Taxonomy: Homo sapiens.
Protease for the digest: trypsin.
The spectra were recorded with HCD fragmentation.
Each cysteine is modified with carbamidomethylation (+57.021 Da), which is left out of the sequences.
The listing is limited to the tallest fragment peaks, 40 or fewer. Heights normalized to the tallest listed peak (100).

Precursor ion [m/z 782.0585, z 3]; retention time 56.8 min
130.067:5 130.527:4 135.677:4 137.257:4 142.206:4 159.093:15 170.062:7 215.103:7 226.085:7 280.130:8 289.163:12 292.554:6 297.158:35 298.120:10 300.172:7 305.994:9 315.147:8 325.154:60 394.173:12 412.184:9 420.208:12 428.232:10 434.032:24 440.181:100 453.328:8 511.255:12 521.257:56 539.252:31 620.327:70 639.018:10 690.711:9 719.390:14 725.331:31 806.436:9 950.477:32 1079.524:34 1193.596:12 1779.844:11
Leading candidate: [-17.0265]-QNVDVWLWQLEGSSVVTMGGR, probability 99%
Mods: cyclisation to pyroglutamate on the N-terminus; Monoisotopic mass: 2343.1318 Da; Explained intensity: 80%; Bonds covered: 13 of 20; From protein: 3-hydroxyanthranilate 3,4-dioxygenase (HAAO, P46952); Protein positions: 224-244; Residues whose order the peaks leave open: Q1-N2, L7-L10, G12-S13, G19-R21
Annotated peaks: 289.163: y3 | 420.208: y4 | 521.257: y5 | 620.327: y6 | 719.390: y7 | 806.436: y8 | 950.477: y10 | 1079.524: y11 | 226.085: b2 | 325.154: b3 | 440.181: b4 | 539.252: b5 | 725.331: b6 | 297.158: a3 | 412.184: a4 | 511.255: a5 | 215.103: internal VD | 300.172: internal WL | 315.147: internal WQ | 428.232: internal LWQ | 159.093: imm. W